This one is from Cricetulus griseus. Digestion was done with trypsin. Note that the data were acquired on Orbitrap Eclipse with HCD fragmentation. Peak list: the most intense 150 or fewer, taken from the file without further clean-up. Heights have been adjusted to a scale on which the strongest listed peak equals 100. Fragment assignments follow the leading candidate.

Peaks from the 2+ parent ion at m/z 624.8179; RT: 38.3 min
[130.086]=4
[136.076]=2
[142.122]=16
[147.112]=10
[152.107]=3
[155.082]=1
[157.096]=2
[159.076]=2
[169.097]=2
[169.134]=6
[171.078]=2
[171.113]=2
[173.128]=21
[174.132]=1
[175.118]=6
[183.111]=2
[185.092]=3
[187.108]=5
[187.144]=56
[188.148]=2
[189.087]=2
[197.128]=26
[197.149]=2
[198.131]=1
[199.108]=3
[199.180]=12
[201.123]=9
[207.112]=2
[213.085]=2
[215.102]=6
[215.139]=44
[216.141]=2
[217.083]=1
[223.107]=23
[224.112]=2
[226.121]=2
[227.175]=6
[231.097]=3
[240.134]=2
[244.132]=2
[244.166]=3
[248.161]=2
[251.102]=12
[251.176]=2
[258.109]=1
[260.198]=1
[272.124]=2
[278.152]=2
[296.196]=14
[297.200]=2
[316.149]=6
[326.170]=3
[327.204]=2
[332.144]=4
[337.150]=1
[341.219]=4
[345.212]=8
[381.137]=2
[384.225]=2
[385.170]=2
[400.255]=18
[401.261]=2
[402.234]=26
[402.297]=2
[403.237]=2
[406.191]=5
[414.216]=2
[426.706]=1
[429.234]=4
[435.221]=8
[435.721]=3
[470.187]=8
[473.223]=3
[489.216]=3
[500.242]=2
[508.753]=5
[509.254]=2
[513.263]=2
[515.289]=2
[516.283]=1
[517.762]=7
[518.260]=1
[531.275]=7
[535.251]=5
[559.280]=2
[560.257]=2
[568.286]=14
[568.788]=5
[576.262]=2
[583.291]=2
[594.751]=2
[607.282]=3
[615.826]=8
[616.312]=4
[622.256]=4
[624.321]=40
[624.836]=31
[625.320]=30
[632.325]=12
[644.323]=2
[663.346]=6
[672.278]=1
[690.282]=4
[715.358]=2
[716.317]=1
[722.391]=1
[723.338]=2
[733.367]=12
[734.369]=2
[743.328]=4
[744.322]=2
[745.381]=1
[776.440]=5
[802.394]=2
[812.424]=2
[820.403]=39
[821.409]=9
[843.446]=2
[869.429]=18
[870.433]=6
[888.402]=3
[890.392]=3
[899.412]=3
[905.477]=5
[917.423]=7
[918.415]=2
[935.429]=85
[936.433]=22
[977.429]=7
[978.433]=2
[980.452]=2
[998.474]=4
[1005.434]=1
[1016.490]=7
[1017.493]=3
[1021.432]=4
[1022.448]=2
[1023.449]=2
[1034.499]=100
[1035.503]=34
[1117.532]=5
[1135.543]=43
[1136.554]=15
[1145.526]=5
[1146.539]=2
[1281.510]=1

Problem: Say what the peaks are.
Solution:
147.112	y1
248.161	y2
345.212	y3
402.234	y4
531.275	y5
632.325	y6
733.367	y7
820.403	y8
935.429	y9
1034.499	y10
1135.543	y11
215.139	b2
429.234	b4
130.086	y1-17
327.204	y3-18
384.225	y4-18
513.263	y5-18
715.358	y7-18
802.394	y8-18
917.423	y9-18
1016.490	y10-18
508.753	y10-18^2+
1117.532	y11-18
197.128	b2-18
296.196	b3-18
187.144	a2
616.312	p-17^2+
155.082	GP internal
171.078	ST-18 internal
171.113	PT-28 internal
173.128	TV-28 internal
183.111	TV-18 internal
187.108	VD-28 internal
189.087	ST internal
199.108	PT internal
201.123	TV internal
213.085	TE-18 internal
215.102	VD internal
231.097	TE internal
316.149	TVD internal
332.144	TTE internal
385.170	TEGP internal
174.132	TV-28 internal isotope
188.148	a2 isotope
198.131	b2-18 isotope
216.141	b2 isotope
297.200	b3-18 isotope
403.237	y4 isotope
509.254	y10-18^2+ isotope
734.369	y7 isotope
821.409	y8 isotope
936.433	y9 isotope
1017.493	y10-18 isotope
1035.503	y10 isotope
1136.554	y11 isotope

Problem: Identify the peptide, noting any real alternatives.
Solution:
- ITVDSTTEGPTK 0.99
Likely co-fragmented peptide: SYEPQEDPGVK, 2+, precursor 624.79. Ions: b2 251.102, y4 400.255, y6 644.323, y8 869.429, y9 998.474